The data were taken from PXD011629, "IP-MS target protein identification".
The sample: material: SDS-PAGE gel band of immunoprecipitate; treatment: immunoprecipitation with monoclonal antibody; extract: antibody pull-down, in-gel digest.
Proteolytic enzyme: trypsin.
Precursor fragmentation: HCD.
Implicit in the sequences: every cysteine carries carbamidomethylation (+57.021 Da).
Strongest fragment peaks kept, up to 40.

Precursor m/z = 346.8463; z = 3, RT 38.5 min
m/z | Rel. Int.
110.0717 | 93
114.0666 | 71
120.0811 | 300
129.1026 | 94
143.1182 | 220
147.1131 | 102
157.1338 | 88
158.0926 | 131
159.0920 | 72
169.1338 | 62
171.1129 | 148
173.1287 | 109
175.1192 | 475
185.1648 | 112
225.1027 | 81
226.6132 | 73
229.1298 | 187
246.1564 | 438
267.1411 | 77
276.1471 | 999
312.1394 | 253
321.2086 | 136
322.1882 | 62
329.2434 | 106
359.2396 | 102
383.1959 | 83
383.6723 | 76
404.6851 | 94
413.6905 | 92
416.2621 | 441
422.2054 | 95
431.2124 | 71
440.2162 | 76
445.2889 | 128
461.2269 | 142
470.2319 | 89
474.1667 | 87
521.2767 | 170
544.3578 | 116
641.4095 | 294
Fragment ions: {"175.1192": "y1 +R", "359.2396": "y3 +AI", "416.2621": "y4 +G", "158.0926": "y1-NH3", "120.0811": "Imm-F"}
ID: FDSSVSGAIR
How sure: 0.85
Modified residues: none
Error: +2.8 ppm
Intensity explained: 22%
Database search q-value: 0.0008